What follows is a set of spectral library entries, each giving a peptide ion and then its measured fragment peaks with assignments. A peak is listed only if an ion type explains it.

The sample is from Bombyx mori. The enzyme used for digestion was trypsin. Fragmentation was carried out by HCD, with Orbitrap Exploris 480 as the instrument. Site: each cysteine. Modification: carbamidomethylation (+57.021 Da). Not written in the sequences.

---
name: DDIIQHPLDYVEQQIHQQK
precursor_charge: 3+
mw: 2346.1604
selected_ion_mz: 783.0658
masses: [203.068,231.062,235.119,242.152,258.147,266.127,275.174,316.153,326.173,344.147,379.212,385.222,386.209,403.237,457.233,489.238,540.293,653.379,694.361,722.352,781.436,813.423,872.953,881.960,882.456,892.471,909.498,932.486,937.473,1020.537,1021.522,1038.541,1047.518,1137.605,1210.584,1300.682,1309.654,1438.688,1625.850]
heights: [175,348,193,164,160,338,122,218,227,1000,327,275,275,227,290,118,727,336,180,372,278,339,215,185,227,301,320,122,175,124,182,594,551,132,570,133,231,155,232]
ion: ["a2","b2","internal HP","internal IQ","y2-NH3","internal QH","y2","a3","internal PLD","b3","internal IQH","y3-H2O","y3-NH3","y3","b4","internal PLDY","y4","y5","a6","b6","y6","y13^2","y14-H2O^2","y14^2","y14^2 isotope","y7-NH3","y7","b8","y15-NH3^2","y8-H2O","y8-NH3","y8","b9","y9","b10","y10","b11","b12","y13"]
Estimated probability: 99%